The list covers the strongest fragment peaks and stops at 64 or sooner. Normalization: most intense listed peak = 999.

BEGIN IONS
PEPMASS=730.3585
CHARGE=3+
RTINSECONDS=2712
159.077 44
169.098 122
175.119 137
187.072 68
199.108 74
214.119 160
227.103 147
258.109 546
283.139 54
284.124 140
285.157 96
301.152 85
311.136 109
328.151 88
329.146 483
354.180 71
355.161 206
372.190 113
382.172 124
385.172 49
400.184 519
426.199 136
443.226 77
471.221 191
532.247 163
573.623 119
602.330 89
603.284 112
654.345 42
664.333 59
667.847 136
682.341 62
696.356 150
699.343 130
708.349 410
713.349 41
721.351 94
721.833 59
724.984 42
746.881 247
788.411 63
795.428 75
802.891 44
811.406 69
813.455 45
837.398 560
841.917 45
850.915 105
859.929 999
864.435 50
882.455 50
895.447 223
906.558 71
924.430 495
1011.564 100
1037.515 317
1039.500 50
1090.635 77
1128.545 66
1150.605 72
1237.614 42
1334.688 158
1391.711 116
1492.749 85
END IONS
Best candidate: AADAAAPETGPSLLSPHAGGGGER (secure)
Chemical formula: C91H145N29O34 | Calculated mass: 2188.0509 Da | Precursor error: +1.3 ppm | Intensity explained: 74% | From protein: Boron transporter 1 (bor1, D7FMX9)
Interpreted peaks: 159.077 int TG, 169.098 int AP, 175.119 y1+, 187.072 int AD, 199.108 int PE-CO, 214.119 int AAA, 227.103 int PE, 258.109 b3+, 301.152 a4+, 311.136 b4-H2O+, 328.151 int PET, 329.146 b4+, 372.190 a5+, 382.172 b5-H2O+, 385.172 int PETG, 400.184 b5+, 443.226 a6+, 471.221 b6+, 532.247 y6+, 603.284 y7+, 667.847 y14++, 696.356 y15++, 746.881 y16++, 802.891 y17-NH3++, 811.406 y17++, 837.398 y9+, 850.915 y18-H2O++, 859.929 y18++, 895.447 y19++, 924.430 y10+, 1037.515 y11+, 1150.605 y12+, 1334.688 y14+, 1391.711 y15+, 1492.749 y16+

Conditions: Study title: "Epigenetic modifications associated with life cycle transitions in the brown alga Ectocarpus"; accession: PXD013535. The biological material was derived from Ectocarpus siliculosus. Proteolysis was carried out with trypsin. Acquisition details: instrument Q Exactive HF-X, fragmentation HCD.